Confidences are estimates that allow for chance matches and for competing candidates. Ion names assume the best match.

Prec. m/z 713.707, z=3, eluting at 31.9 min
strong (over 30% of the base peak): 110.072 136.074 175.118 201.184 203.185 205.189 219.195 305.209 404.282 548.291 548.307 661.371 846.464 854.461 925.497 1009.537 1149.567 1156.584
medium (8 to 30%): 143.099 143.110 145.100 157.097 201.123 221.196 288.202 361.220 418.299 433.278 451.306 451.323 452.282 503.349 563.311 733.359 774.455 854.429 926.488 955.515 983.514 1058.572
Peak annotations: 175.118 is y1 +R, 361.220 is y3 +VS, 733.359 is y6 +WGE, 1156.584 is y9 +FLY, 404.282 is b1 +[iTRAQ8plex]-V, 503.349 is b2 +V, 846.464 is b5 +NND, 983.514 is b6 +H, 110.072 is Imm-H, 136.074 is Imm-Y
Match: [iTRAQ8plex]-VVNNDHFLYWGEVSR (90%)
Theoretical neutral mass: 2138.0852 Da
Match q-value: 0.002
Protein match: Rho GTPase-activating protein 35 (ARHGAP35, A0ABI8AFX5)
Neutral mass: 2138.099 Da

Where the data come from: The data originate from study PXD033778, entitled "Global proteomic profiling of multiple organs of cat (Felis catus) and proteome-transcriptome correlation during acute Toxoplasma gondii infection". The sample was taken from Felis catus. Recorded for this sample: time: 7 days post-infection. The peptides come from proteins digested with trypsin. MS instrument: TripleTOF 5600.